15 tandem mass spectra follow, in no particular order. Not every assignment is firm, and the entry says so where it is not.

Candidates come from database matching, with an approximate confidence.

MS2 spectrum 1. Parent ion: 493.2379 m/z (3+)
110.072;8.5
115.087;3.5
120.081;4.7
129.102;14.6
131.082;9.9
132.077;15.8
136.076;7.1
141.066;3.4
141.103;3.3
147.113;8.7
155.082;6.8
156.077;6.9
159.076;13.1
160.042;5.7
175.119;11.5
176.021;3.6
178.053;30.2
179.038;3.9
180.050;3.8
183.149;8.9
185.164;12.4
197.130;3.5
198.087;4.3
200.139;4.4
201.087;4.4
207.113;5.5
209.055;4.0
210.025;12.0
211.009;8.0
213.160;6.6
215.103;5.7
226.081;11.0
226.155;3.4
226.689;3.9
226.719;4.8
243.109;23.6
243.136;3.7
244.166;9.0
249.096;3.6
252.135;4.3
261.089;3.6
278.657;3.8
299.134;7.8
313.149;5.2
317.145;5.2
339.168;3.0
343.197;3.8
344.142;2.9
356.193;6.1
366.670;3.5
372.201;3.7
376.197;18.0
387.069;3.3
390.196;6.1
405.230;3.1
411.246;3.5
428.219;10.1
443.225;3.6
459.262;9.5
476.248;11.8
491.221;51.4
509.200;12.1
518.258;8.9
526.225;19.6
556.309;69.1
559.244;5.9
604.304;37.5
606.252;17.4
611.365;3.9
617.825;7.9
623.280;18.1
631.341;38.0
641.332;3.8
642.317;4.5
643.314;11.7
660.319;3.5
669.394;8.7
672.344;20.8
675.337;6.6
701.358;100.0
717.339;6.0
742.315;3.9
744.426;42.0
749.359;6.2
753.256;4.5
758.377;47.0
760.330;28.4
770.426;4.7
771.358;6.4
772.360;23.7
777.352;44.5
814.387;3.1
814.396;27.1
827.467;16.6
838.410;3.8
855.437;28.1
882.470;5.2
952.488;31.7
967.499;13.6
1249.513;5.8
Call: GKD[Dehydrated]NEPPGPIDNSR
Confidence: weak, 55%
Alternative assignments: GKDNE[Dehydrated]PPGPIDNSR [very weak, 35%]
The site of the modification is ambiguous.
Annotation (top candidate):
y1	175.119
y3	376.197
y4	491.221
y5	604.304
y6	701.358
y7	758.377
y8	855.437
y8 2+	428.219
y9	952.488
b5	526.225
b6	623.280
b8	777.352
y8-NH3	838.410
b5-NH3	509.200
b6-NH3	606.252
b8-NH3	760.330
a8	749.359
internal PPG	252.135

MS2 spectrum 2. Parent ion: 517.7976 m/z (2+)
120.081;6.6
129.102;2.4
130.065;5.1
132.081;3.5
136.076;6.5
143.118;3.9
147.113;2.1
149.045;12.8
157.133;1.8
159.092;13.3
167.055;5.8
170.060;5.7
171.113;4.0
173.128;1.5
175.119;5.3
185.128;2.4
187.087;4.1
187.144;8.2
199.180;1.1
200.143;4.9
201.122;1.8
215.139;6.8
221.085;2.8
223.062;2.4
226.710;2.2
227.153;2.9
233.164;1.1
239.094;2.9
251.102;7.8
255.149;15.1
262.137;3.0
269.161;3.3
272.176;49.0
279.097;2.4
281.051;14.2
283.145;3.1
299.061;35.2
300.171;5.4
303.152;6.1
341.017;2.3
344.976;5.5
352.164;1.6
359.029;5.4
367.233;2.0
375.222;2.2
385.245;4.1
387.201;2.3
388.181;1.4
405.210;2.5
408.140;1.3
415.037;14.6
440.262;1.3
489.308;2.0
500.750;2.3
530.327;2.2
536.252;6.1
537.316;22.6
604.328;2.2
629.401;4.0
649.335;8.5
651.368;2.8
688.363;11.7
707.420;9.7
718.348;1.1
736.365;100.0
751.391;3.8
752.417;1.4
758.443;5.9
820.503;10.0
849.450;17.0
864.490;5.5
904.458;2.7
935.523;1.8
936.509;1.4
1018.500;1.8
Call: VALFDGVVSK
Confidence: moderate, 80%
Annotation:
y1	147.113
y5	489.308
y6	604.328
y7	751.391
y8	864.490
y9	935.523
b2	171.113
y1-H2O	129.102
a2	143.118
F immonium	120.081

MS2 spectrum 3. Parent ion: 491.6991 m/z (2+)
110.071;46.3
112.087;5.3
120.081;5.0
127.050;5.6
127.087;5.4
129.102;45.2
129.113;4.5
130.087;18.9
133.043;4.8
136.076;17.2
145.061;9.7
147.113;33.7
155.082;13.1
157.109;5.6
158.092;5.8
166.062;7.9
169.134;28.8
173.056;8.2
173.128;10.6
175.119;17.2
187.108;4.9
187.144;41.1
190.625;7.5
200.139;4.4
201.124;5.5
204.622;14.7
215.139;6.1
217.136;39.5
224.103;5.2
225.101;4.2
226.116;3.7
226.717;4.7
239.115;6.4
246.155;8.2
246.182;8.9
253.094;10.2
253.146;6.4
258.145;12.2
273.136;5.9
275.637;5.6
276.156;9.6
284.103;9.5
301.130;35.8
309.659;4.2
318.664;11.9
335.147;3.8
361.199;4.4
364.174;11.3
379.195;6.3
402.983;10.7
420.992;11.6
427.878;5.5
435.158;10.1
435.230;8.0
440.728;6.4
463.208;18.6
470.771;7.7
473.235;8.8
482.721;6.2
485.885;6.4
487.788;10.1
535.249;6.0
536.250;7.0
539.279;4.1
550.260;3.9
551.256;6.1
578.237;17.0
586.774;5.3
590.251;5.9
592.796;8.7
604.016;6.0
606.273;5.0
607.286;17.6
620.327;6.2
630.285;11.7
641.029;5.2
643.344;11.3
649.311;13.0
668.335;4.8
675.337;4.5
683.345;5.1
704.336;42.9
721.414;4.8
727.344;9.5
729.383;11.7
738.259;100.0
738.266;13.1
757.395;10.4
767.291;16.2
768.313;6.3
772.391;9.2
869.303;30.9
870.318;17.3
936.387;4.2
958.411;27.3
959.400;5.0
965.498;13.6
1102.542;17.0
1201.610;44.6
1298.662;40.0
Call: IMC[Carbamidomethyl]DQC[Carbamidomethyl]R
Confidence: strong, 90%
Annotation:
y1	175.119
y2	335.147
y3	463.208
y4	578.237
y5	738.266
y6	869.303
y6 2+	435.158
y1-H2O	157.109
y1-NH3	158.092
a2	217.136
R-NH3 immonium	112.087
R immonium	129.113
C(cam) immonium	133.043

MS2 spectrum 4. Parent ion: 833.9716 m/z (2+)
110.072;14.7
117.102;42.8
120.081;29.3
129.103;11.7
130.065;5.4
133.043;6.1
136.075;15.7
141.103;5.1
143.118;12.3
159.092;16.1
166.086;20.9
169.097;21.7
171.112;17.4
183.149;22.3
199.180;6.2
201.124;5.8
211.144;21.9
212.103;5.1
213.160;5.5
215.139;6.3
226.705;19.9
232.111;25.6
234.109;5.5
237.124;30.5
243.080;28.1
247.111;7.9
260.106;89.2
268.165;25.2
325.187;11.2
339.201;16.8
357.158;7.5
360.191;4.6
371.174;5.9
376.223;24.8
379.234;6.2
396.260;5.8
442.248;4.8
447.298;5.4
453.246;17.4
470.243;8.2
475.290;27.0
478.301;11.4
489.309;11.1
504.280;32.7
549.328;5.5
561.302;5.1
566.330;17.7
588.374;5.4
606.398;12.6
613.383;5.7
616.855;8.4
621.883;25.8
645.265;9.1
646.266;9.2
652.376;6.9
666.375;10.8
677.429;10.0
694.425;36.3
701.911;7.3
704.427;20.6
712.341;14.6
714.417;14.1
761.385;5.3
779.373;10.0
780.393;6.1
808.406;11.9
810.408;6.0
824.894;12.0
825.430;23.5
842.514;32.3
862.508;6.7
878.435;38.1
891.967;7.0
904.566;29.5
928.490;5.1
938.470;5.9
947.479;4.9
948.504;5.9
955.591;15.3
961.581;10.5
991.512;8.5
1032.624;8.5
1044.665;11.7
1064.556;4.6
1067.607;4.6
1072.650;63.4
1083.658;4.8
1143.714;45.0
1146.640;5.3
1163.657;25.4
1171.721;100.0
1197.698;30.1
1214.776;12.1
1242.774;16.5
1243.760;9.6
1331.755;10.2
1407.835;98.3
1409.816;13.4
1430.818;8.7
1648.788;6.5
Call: VC[Carbamidomethyl]PLNQLKPLPAVAF
Confidence: very strong, 99%
Annotation:
y1	166.086
y2	237.124
y5	504.280
y7	714.417
y8	842.514
y9	955.591
y9 2+	478.301
y10	1083.658
y11	1197.698
y13	1407.835
y13 2+	704.427
b2	260.106
b3	357.158
b4	470.243
b6	712.341
b7	825.430
b10	1163.657
b12	1331.755
b12 2+	666.375
b13	1430.818
b7-NH3	808.406
b10-NH3	1146.640
a2	232.111
a4	442.248
internal PAV	268.165
internal PLN	325.187
internal PAVA	339.201
internal C[Carbamidomethyl]PL	371.174
internal PLPA	379.234
internal PLNQ	453.246
internal PLNQL	566.330
internal PLNQLK	694.425
F immonium	120.081
C(cam) immonium	133.043

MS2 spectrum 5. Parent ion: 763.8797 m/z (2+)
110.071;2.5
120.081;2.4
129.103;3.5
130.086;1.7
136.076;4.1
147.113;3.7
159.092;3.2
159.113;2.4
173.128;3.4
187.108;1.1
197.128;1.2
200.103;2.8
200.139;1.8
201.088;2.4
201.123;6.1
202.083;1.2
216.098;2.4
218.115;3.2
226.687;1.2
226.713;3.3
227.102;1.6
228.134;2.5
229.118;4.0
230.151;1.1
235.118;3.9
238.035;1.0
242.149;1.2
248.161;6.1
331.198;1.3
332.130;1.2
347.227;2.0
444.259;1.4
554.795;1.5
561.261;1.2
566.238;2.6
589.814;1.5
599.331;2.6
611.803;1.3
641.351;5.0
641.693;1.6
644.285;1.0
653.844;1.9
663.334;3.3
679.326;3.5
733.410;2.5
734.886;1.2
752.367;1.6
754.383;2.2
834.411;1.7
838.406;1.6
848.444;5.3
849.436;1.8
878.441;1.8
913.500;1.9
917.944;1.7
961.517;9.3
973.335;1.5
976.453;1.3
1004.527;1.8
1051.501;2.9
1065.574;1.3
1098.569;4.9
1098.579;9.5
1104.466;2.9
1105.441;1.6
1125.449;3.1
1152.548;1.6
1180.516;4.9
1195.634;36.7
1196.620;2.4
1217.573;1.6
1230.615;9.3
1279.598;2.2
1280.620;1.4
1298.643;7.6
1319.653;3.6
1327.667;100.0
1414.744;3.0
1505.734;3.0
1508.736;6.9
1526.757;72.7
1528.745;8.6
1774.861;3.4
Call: DLCPHLDSIGEVTK
Confidence: very strong, 99%
Annotation:
y1	147.113
y2	248.161
y3	347.227
y7	733.410
y8	848.444
y9	961.517
y10	1098.579
y11	1195.634
y12	1298.643
b2	229.118
b3	332.130
b5	566.238
b6	679.326
b10	1051.501
b11	1180.516
b12	1279.598
y1-H2O	129.103
y1-NH3	130.086
y2-H2O	230.151
y11-NH3 2+	589.814
y12-H2O	1280.620
b9-H2O	976.453
a2	201.123
p	1526.757
H immonium	110.071

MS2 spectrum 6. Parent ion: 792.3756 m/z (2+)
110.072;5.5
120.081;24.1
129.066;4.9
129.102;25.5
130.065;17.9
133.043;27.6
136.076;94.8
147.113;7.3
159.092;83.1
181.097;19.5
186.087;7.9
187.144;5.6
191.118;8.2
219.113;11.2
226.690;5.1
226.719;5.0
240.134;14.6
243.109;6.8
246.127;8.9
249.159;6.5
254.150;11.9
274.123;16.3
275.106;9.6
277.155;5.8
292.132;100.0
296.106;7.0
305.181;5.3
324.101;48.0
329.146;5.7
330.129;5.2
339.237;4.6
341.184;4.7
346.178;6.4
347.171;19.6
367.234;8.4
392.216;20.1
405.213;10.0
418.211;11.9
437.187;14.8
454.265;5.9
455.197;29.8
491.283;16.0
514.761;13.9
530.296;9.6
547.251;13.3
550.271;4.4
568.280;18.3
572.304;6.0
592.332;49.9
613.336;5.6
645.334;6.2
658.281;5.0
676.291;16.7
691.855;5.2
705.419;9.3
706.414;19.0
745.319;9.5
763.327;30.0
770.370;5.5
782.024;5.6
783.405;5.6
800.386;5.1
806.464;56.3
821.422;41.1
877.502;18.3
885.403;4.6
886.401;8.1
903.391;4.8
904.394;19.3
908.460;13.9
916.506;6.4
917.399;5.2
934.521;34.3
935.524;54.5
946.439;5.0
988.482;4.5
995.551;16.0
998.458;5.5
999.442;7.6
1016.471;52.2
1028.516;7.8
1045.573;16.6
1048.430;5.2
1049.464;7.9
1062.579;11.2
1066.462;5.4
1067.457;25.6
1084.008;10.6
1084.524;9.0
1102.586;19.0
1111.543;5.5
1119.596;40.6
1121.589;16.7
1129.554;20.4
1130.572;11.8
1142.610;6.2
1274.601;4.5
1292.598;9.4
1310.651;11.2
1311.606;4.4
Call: AFQAEESPGVIYC[Carbamidomethyl]I
Confidence: very strong, 99%
Annotation:
y2	292.132
y3	455.197
y4	568.280
y7	821.422
y8	908.460
b2	219.113
b3	347.171
b4	418.211
b5	547.251
b6	676.291
b7	763.327
b9	917.399
b10	1016.471
b11	1129.554
y2-H2O	274.123
y3-H2O	437.187
y4-H2O	550.271
b6-H2O	658.281
b7-H2O	745.319
b10-H2O	998.458
b10-NH3	999.442
b11-H2O	1111.543
b12-H2O	1274.601
a2	191.118
internal PGV	254.150
internal QAE	329.146
internal AEE	330.129
internal SPGV	341.184
internal PGVI	367.234
internal PGVIY	530.296
F immonium	120.081
C(cam) immonium	133.043
Y immonium	136.076

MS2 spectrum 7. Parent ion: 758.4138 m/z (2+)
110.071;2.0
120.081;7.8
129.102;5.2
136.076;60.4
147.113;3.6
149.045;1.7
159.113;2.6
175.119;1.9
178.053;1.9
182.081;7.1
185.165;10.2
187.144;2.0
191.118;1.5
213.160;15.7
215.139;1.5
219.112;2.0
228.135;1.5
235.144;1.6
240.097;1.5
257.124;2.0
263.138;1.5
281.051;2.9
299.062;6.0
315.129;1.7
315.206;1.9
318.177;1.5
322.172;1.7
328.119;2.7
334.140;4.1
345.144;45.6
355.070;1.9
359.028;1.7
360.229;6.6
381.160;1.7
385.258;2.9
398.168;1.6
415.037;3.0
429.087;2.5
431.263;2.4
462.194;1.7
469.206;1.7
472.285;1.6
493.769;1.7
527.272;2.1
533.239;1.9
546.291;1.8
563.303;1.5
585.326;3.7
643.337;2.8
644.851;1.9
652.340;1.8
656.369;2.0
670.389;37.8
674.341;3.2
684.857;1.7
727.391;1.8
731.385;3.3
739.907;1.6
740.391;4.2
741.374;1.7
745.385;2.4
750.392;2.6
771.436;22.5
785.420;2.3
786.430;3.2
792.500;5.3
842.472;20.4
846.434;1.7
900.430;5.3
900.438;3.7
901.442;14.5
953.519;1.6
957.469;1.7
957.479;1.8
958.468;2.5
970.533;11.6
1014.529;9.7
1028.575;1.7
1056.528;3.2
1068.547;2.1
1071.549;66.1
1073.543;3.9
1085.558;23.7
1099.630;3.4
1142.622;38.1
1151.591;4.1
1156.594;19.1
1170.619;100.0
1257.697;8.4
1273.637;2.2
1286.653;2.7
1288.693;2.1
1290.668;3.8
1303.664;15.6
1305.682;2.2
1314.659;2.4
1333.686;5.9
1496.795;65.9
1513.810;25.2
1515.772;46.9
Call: VLFADQATPTSPIR
Confidence: very strong, 99%
Annotation:
y1	175.119
y3	385.258
y4	472.285
y6	670.389
y7	771.436
y8	842.472
y9	970.533
y10	1085.558
y11	1156.594
y12	1303.664
y12 2+	652.340
b2	213.160
b3	360.229
b4	431.263
b5	546.291
b7	745.385
b8	846.434
y12-H2O 2+	643.337
a2	185.165
internal ADQ	315.129
internal FAD	334.140
F immonium	120.081

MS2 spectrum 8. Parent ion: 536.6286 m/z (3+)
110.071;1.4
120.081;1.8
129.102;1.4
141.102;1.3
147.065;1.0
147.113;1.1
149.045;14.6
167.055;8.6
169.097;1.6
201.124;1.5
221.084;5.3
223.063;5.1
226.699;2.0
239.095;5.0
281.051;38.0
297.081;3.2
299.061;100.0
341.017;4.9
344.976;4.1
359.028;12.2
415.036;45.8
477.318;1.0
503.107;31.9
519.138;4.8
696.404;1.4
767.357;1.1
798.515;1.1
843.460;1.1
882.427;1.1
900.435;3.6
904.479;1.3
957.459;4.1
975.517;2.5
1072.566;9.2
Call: HLLIQC[Carbamidomethyl]FADHILK
Confidence: moderate, 70%
Annotation:
y1	147.113
y6	696.404
y7	843.460
b4	477.318
y1-H2O	129.102
H immonium	110.071
F immonium	120.081

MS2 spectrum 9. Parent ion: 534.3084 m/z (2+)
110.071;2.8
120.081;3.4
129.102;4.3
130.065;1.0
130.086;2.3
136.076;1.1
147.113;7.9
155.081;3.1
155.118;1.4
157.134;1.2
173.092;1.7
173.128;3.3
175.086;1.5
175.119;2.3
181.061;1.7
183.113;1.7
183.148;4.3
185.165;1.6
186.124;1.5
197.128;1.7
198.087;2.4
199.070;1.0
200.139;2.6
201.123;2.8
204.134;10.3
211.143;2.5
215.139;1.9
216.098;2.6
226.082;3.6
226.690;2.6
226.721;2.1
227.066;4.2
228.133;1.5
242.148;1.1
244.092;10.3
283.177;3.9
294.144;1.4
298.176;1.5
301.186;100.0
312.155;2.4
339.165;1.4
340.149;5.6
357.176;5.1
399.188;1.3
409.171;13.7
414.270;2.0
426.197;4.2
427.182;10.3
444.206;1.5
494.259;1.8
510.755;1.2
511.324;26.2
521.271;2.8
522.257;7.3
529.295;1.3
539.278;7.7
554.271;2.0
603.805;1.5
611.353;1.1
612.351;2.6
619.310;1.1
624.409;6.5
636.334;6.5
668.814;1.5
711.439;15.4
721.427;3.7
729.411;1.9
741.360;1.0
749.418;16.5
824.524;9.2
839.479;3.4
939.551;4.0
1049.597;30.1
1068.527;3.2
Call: QDLSLPIPGK
Confidence: very strong, 99%
Annotation:
y1	147.113
y2	204.134
y3	301.186
y4	414.270
y5	511.324
y6	624.409
y7	711.439
y8	824.524
y9	939.551
b2	244.092
b3	357.176
b4	444.206
y1-H2O	129.102
y1-NH3	130.086
y2-H2O	186.124
y3-H2O	283.177
b2-H2O	226.082
b2-NH3	227.066
b3-H2O	339.165
b3-NH3	340.149
b4-H2O	426.197
b4-NH3	427.182
b5-H2O	539.278
b6-H2O	636.334
b7-H2O	749.418
a2	216.098
internal PG	155.081
internal LS-CO	173.128
internal LS-H2O	183.113
internal LP-CO	183.148
internal LS	201.123
internal LP	211.143
internal SLP	298.176

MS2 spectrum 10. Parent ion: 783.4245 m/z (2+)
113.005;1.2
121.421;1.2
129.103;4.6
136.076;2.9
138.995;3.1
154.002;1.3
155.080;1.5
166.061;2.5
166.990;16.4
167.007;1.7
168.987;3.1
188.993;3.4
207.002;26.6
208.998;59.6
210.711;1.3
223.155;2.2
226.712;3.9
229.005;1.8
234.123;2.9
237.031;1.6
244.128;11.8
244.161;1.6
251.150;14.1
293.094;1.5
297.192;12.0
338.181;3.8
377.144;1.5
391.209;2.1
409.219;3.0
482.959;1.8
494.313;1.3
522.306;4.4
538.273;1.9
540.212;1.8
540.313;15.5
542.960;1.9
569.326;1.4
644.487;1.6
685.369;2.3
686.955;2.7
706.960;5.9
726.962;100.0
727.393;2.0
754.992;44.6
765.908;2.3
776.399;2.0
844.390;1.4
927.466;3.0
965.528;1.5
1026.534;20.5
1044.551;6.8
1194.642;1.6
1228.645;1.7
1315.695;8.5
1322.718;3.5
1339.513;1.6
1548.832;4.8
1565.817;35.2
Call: LHSAIYQNVPAKPGA
Confidence: very strong, 99%
Annotation:
y3	244.128
y6	540.313
y10	1044.551
y13	1315.695
b2	251.150
b3	338.181
b4	409.219
b5	522.306
b6	685.369
b8	927.466
b9	1026.534
b11	1194.642
b12	1322.718
b4-H2O	391.209
a2	223.155
internal PAK	297.192
Y immonium	136.076

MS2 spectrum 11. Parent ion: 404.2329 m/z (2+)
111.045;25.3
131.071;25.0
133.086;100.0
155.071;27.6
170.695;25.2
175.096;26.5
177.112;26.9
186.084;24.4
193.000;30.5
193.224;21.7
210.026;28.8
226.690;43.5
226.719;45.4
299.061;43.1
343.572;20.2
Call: unknown

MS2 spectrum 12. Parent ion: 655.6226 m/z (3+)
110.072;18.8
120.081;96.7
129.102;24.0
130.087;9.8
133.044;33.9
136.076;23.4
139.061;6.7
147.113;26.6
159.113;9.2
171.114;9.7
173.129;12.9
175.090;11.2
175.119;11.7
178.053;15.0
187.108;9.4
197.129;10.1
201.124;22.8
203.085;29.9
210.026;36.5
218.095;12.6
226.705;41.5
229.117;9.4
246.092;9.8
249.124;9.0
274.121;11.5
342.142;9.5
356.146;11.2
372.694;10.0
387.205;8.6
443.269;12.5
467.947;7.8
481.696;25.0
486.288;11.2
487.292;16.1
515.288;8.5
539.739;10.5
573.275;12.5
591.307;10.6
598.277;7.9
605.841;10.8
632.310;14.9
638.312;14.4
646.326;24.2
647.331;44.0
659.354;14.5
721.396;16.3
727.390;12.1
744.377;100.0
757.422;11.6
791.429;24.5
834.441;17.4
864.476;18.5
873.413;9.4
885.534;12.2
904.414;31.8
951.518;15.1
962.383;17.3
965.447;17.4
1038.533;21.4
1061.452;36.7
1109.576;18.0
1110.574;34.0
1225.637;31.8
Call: FGFTHC[Carbamidomethyl]PDVC[Carbamidomethyl]PEELEK
Confidence: strong, 85%
Annotation:
y1	147.113
y5	647.331
y6	744.377
y6 2+	372.694
y7	904.414
b8	962.383
b8 2+	481.696
b9	1061.452
y1-H2O	129.102
y1-NH3	130.087
internal PEE	356.146
internal PEELE	598.277
H immonium	110.072
F immonium	120.081
C(cam) immonium	133.044

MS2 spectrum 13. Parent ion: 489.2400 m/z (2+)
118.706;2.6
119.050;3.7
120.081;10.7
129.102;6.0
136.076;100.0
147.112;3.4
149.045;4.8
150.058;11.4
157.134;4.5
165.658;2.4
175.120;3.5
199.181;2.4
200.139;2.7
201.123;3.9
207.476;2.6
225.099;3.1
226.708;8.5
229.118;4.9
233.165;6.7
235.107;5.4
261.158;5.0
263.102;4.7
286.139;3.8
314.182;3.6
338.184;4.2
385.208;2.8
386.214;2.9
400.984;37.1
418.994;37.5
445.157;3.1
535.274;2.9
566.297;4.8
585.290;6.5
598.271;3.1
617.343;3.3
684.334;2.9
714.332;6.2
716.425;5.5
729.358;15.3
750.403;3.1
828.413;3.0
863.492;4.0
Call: SHLLDYVM
Confidence: moderate, 65%
Annotation:
y1	150.058
b2	225.099
b3	338.184
b5	566.297
b6	729.358
Y immonium	136.076

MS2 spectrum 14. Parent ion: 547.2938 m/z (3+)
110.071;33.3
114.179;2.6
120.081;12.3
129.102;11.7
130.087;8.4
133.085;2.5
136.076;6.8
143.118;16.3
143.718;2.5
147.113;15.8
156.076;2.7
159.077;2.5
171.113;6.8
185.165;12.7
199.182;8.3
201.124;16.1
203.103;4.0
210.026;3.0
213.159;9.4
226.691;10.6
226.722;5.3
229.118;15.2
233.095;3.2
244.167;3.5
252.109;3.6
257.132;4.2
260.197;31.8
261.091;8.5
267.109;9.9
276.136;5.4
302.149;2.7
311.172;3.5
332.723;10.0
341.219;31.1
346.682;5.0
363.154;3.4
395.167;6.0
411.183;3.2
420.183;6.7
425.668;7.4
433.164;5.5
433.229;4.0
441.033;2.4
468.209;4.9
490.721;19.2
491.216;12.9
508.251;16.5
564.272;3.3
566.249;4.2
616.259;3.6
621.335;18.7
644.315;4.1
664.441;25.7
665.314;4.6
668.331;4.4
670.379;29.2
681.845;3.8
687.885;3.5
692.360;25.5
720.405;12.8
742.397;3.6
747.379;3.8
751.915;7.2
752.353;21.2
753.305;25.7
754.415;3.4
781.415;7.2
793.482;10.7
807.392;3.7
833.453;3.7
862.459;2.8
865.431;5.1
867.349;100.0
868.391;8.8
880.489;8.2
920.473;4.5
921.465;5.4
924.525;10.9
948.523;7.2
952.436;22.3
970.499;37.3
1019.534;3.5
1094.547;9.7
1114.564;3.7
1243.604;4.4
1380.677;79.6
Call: HEQILVLDPPTDLK + a sodium ion in place of a proton (+21.982 Da) (site open)
Confidence: strong, 90%
Annotation:
y1	147.113
y2	260.197
y6	692.360
y6 2+	346.682
y7	807.392
y8	920.473
y9	1019.534
y13 2+	751.915
b2	267.109
b3	395.167
b4	508.251
b5	621.335
b5 2+	311.172
b6	720.405
b8	948.523
b12	1380.677
b13 2+	747.379
y1-H2O	129.102
y1-NH3	130.087
b12-H2O 2+	681.845
H immonium	110.071

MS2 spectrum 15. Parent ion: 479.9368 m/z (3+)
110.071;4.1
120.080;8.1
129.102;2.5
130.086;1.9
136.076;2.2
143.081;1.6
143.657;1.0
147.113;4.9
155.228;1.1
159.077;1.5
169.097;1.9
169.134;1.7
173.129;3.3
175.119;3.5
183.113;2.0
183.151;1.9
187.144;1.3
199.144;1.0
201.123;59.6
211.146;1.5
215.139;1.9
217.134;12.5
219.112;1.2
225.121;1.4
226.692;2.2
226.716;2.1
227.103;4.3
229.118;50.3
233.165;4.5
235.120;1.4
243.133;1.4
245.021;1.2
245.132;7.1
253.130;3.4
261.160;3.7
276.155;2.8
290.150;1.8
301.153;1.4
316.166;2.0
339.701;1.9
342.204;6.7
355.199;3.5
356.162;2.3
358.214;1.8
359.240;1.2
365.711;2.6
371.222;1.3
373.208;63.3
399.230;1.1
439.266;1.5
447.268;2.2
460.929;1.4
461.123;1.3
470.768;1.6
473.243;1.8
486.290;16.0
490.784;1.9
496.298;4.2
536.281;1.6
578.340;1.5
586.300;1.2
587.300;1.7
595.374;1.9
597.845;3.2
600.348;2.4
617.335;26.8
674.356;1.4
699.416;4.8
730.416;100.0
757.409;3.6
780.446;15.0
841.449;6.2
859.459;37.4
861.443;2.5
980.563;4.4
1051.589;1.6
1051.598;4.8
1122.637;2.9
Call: PFAAASIGQVHLAR
Confidence: strong, 90%
Annotation:
y1	175.119
y3	359.240
y4	496.298
y7	780.446
y8 2+	447.268
y9	980.563
y9 2+	490.784
y10	1051.598
y11	1122.637
b2	245.132
b3	316.166
y5-NH3	578.340
a2	217.134
H immonium	110.071
F immonium	120.080

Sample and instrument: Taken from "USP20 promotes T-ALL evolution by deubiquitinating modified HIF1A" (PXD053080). The sample originates from Homo sapiens. Digested with trypsin. Acquisition was done on Orbitrap Exploris 480. Multiply charged fragments may be listed at their singly charged m/z, since the data were charge-deconvoluted.